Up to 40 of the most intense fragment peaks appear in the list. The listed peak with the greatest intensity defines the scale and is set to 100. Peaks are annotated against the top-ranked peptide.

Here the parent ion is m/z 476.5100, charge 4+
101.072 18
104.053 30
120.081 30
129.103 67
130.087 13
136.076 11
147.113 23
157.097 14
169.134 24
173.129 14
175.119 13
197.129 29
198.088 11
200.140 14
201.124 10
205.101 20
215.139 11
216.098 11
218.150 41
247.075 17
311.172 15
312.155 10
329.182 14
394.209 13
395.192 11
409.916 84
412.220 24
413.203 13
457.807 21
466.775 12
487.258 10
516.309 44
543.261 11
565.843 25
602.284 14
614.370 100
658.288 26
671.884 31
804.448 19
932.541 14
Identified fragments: 147.113 = y1 +K, 218.150 = y2 +A, 804.448 = y7, 932.541 = y8 +K, 466.775 = y8++, 516.309 = y9++ +V, 565.843 = y10++ +V, 614.370 = y11++ +P, 409.916 = y11+++, 671.884 = y12++ +D, 216.098 = b2 +QS, 329.182 = b3 +L, 129.103 = y1-H2O, 130.087 = y1-NH3, 200.140 = y2-H2O, 201.124 = y2-NH3, 198.088 = b2-H2O, 311.172 = b3-H2O, 312.155 = b3-NH3, 412.220 = b4-H2O, 413.203 = b4-NH3, 543.261 = b5-H2O, 658.288 = b6-H2O, 101.072 = a1, 169.134 = int. PV-CO, 197.129 = int. PV, 215.139 = int. LT, 247.075 = int. MD, 104.053 = Imm-M
Proposed peptide: QSLTMDPVVKSKEIEAK
How sure: secure, 99%
Other contenders: none
Formula: C82H143N21O28S; Explained intensity: 82%; Organism: Homo sapiens; Precursor neutral mass: 1902.011 Da; Residues the ladder does not order: Q1-S2, T4-M5, S11-E15

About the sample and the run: The sample under study is from Homo sapiens. Sample details: strain: K562; material: cytoplasmic fraction; extract: total protein; method: nanoLC-MS/MS Q Exactive Plus, data-dependent. The digesting enzyme was trypsin. Which fragmentation method? HCD.